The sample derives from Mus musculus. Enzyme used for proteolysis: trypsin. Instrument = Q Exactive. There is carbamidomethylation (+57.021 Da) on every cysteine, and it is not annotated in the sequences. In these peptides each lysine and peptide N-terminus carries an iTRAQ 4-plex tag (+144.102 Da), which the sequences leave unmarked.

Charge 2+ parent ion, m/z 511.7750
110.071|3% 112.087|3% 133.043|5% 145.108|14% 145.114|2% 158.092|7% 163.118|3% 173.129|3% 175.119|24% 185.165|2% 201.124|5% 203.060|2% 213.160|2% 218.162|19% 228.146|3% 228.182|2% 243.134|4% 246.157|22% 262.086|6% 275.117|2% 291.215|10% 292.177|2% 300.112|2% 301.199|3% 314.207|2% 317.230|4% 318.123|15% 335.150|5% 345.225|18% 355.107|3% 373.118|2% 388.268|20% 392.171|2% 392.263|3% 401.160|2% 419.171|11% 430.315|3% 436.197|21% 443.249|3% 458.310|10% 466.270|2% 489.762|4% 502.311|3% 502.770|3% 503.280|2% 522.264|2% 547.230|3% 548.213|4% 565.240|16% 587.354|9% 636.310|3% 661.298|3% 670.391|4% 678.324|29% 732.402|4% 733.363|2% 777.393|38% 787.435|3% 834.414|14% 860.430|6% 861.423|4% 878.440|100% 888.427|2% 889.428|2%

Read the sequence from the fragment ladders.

The 2+ precursor ion, m/z 511.7750, has neutral mass 1021.535 Da.

Reading from the C-terminal end, the y series starts at water plus a proton (19.018):
y1 175.119: +156.101 = R
y2 335.150: +160.031 = C(+57.02)
y3 436.197: +101.047 = T
y4 565.240: +129.043 = E
y5 678.324: +113.084 = L/I
y6 777.393: +99.069 = V
Interval from the last y ion to the full peptide (MH+): 245.15 = T with the terminal +144.10

b ladder (N-terminus first), start = proton (1.007):
b1 246.157: +245.150 = T with the terminal +144.10
b2 345.225: +99.068 = V
b3 458.310: +113.085 = L/I
b4 587.354: +129.044 = E
Mass difference, last b ion to MH+ minus H2O: 417.18 = a gap, not read here

With a calculated mass of 1021.535 Da, TVIETCR is the matched peptide. Caveat: nothing in these steps tells L from I.

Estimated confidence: very high
Labelled peaks: {"112.087": "imm R-NH3", "133.043": "imm C(cam)", "145.108": "whole tag", "158.092": "y1-NH3", "175.119": "y1", "185.165": "internal VI-CO", "213.160": "internal VI", "218.162": "a1", "243.134": "internal IE", "246.157": "b1", "262.086": "internal TC", "317.230": "a2", "318.123": "y2-NH3", "335.150": "y2", "345.225": "b2", "419.171": "y3-NH3", "430.315": "a3", "436.197": "y3", "443.249": "internal VIET", "458.310": "b3", "502.770": "p-H2O²⁺", "547.230": "y4-H2O", "548.213": "y4-NH3", "565.240": "y4", "587.354": "b4", "661.298": "y5-NH3", "670.391": "b5-H2O", "678.324": "y5", "777.393": "y6"}